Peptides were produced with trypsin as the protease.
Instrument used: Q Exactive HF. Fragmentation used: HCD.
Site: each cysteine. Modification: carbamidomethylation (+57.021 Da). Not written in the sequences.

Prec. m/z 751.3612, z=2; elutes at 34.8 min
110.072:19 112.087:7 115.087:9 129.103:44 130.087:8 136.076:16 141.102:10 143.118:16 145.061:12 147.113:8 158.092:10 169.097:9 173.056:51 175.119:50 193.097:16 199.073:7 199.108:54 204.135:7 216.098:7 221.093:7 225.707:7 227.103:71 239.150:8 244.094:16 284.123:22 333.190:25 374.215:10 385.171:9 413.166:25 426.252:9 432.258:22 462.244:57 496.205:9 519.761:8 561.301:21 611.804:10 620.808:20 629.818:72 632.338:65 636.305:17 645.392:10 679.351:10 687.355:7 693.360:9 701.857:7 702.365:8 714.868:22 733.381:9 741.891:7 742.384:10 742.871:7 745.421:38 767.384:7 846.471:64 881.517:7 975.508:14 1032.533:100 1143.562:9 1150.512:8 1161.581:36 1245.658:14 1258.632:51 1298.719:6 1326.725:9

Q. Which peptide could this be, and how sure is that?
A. DGAPEGETLAEVSAR
Certainty: confident
Not ruled out: none

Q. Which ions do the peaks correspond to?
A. 1032.533 y(10)+, 629.818 y(12)++, 227.103 int(PE), 632.338 y(6)+, 846.471 y(8)+, 199.108 int(PE-CO), 173.056 b(2)+, 1258.632 y(12)+, 175.119 y(1)+, 745.421 y(7)+, 1161.581 y(11)+, 333.190 y(3)+, 413.166 int(PEGE), 284.123 int(PEG), 432.258 y(4)+, 561.301 y(5)+, 620.808 y(12)-H2O++, 244.094 b(3)+, 975.508 y(9)+, 145.061 a(2)+, 158.092 y(1)-NH3+, 141.102 int(AP-CO), 169.097 int(AP), 1143.562 y(11)-H2O+, 216.098 a(3)+, 112.087 imm. R-NH3

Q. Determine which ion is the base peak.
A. What appears at m/z 1032.533 is y(10)+, namely the last 10 residues (GETLAEVSAR), charge 1+.

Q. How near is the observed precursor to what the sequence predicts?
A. Expected m/z 751.3601; deviation +1.5 ppm.

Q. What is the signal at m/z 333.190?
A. Assignment for m/z 333.190: y(3)+, i.e. the last 3 residues (SAR), charge 1+.

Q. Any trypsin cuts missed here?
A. Zero.